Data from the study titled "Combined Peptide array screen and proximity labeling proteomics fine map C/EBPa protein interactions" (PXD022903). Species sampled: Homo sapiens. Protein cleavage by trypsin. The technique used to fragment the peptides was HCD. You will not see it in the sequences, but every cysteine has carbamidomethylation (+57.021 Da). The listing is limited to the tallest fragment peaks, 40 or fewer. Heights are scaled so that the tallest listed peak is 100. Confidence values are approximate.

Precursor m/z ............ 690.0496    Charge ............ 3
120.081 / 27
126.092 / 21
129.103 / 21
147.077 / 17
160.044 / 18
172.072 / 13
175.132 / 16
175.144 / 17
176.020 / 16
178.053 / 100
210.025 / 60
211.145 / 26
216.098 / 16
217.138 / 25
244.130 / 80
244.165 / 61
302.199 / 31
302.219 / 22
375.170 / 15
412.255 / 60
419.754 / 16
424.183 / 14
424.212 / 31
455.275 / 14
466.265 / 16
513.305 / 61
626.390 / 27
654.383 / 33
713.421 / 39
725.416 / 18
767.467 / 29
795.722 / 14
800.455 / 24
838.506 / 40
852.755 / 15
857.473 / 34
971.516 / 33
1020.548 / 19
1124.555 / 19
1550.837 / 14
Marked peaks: 244.165 -> y2+ | 412.255 -> y4+ | 513.305 -> y5+ | 626.390 -> y6+ | 713.421 -> y7+ | 800.455 -> y8+ | 857.473 -> y9+ | 971.516 -> y10+ | 211.145 -> b2+ | 654.383 -> b7+ | 767.467 -> b8+ | 838.506 -> b9+ | 129.103 -> y1-H2O+ | 466.265 -> b5-H2O+ | 172.072 -> int(NG) | 216.098 -> int(TN)
Proposed peptides:
* LPVSSLGLAASTNGSSITPAPK [very strong]
Mods: none
Calculated monoisotopic mass: 2067.1212 Da
Precursor mass error: +2.8 ppm
Protein match: AT-rich interactive domain-containing protein 3A (ARID3A, Q99856)
Organism: Homo sapiens
Observed mass: 2067.127 Da
Order not fixed by the main ion series: L1-P2, V3-G7, A10-T12, P19-A20, P21-K22